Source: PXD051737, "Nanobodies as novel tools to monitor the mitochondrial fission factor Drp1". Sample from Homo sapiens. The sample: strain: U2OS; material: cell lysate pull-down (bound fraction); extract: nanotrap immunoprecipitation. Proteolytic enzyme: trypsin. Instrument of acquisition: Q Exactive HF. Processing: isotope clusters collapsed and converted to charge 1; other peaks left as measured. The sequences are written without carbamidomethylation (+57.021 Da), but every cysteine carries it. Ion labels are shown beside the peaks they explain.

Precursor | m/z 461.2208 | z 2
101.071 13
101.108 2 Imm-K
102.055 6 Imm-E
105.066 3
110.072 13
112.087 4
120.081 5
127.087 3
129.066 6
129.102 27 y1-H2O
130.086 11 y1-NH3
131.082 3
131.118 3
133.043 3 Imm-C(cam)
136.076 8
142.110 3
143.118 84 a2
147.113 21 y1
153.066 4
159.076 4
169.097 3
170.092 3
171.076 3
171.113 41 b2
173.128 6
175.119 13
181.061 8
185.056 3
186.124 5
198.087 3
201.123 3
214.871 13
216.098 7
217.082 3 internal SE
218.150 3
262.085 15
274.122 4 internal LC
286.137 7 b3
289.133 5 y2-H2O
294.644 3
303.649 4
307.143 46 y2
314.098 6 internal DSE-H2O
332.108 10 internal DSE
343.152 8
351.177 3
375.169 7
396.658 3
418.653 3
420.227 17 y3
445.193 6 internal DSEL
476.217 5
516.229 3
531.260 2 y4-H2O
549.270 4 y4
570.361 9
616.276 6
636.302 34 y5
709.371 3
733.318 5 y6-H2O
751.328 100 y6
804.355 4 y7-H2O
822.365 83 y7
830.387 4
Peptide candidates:
#1 VADSELCK 0.99
Modifications: only the fixed ones; Theoretical neutral mass: 920.4273 Da; Backbone bonds with an ion: 7 of 7; Protein: Protein CIP2A (CIP2A, Q8TCG1); Location: 466-473; Protein's organism: Homo sapiens; Stretches of unproven order: none